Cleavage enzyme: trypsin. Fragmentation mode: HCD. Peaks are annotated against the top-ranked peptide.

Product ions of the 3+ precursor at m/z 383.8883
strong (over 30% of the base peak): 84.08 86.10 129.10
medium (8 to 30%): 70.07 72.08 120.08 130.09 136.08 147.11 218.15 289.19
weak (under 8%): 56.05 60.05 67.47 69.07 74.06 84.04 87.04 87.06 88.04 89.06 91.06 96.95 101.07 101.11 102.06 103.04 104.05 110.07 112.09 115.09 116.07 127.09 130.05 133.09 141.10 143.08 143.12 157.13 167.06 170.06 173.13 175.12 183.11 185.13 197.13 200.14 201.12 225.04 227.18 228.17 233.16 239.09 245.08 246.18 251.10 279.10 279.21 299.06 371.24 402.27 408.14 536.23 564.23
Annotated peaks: 147.11 is y1 +K; 74.06 is y1^2; 218.15 is y2 +A; 289.19 is y3 +A; 402.27 is y4 +L; 228.17 is b2 +VK; 129.10 is y1-H2O; 130.09 is y1-NH3; 200.14 is y2-H2O; 201.12 is y2-NH3; 115.09 is internal AA-CO; 143.08 is internal AA; 157.13 is internal LA-CO; 185.13 is internal LA; 227.18 is internal LL; 245.08 is internal DE; 251.10 is internal YD-CO; 279.10 is internal YD; 408.14 is internal YDE; 536.23 is internal KYDE; 72.08 is immonium V; 84.04 is immonium E-H2O; 84.08 is immonium K-NH3; 86.10 is immonium L/I; 88.04 is immonium D; 101.11 is immonium K; 102.06 is immonium E; 136.08 is immonium Y
ID: VKYDELLAAK
Reliability: 99%
Theoretical neutral mass: 1148.6441 Da
Precursor error: -0.9 ppm
Matched intensity: 75%
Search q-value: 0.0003